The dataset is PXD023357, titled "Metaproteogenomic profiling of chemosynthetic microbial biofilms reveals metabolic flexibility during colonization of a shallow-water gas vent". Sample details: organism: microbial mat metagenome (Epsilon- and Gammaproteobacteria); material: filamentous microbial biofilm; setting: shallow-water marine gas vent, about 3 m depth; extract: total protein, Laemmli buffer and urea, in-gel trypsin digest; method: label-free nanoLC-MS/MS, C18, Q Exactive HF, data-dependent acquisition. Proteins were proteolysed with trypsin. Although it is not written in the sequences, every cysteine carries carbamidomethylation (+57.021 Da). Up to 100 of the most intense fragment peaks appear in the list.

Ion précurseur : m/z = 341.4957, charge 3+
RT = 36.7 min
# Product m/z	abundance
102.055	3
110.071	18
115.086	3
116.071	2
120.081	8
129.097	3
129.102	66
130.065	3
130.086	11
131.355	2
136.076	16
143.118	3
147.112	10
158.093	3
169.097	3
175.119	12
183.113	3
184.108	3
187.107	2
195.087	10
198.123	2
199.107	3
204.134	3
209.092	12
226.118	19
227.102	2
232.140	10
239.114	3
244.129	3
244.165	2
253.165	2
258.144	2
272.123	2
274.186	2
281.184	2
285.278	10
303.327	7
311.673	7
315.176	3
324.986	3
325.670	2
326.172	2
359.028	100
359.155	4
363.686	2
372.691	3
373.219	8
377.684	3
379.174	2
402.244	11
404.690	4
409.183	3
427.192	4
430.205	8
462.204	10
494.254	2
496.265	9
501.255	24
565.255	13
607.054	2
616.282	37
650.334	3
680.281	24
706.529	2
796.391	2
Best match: VDKDWM(+15.99)GR 0.90
Mods: oxidation on M6 | Calculated monoisotopic mass: 1021.4651 Da | Precursor error: +0.2 ppm | Bonds covered: 7 of 7 | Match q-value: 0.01 | Observed mass: 1021.465 Da | Residues the ladder does not order: none
Annotated peaks: 158.093 is y1-NH3 | 175.119 is y1 | 187.107 is a2 | 232.140 is y2 | 315.176 is y3-CH4SO | 326.172 is b3-NH3 | 372.691 is y6-CH4SO++ | 379.174 is y3 | 404.690 is y6++ | 430.205 is y7-CH4SO++ | 462.204 is y7++ | 501.255 is y4-CH4SO | 565.255 is y4 | 616.282 is y5-CH4SO | 680.281 is y5